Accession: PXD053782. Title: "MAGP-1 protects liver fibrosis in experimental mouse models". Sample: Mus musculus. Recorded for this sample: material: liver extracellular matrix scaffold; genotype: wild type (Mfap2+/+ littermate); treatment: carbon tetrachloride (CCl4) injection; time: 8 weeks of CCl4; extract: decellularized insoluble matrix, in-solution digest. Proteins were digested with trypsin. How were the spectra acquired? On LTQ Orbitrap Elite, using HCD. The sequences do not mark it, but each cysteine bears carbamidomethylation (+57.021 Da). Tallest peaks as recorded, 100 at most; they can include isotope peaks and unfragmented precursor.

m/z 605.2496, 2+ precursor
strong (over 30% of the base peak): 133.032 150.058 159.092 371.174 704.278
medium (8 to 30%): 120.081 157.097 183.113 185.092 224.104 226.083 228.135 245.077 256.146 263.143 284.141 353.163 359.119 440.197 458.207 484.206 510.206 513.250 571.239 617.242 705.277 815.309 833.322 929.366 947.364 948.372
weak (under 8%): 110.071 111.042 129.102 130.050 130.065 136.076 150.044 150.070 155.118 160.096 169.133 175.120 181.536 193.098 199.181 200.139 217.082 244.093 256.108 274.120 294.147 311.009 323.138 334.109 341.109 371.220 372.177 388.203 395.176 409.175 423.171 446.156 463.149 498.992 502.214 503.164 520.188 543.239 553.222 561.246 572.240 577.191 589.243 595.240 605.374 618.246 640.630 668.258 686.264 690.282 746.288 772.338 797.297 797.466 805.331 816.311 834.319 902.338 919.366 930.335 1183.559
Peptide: SPWSMDENLM, 0.99
Chemical formula: C51H76N12O18S2 | Error: +0.4 ppm | Matched intensity: 71% | Bonds covered: 8 of 9 | Protein match: Argininosuccinate synthase (Ass1, P16460) | Residues: 177-186
Annotation: y1+ = 150.058; a2+ = 157.097; imm W = 159.092; imm W iso1 = 160.096; b2+ = 185.092; internal-NL-CO = 200.139; internal-DE-CO = 217.082; internal-EN-H2O = 226.083; internal-NL = 228.135; internal-EN = 244.093; internal-DE = 245.077; internal-WS-H2O = 256.108; internal-PW-CO = 256.146; y2+ = 263.143; internal-WS = 274.120; internal-PW = 284.141; internal-SMD = 334.109; internal-DEN-H2O = 341.109; b3-H2O+ = 353.163; internal-DEN = 359.119; b3+ = 371.174; b3+ iso1 = 372.177; b4-H2O+ = 440.197; b4+ = 458.207; internal-SMDE = 463.149; internal-PWSM = 502.214; internal-WSMD = 520.188; b5-H2O+ = 571.239; b5-H2O+ iso1 = 572.240; b5+ = 589.243; internal-PWSMD = 617.242; internal-PWSMD iso1 = 618.246; b6-H2O+ = 686.264; b6+ = 704.278; b6+ iso1 = 705.277; internal-PWSMDE = 746.288; b7-H2O+ = 815.309; b7-H2O+ iso1 = 816.311; b7+ = 833.322; b7+ iso1 = 834.319; a8+ = 919.366; b8-H2O+ = 929.366; b8-NH3+ = 930.335; b8+ = 947.364; b8+ iso1 = 948.372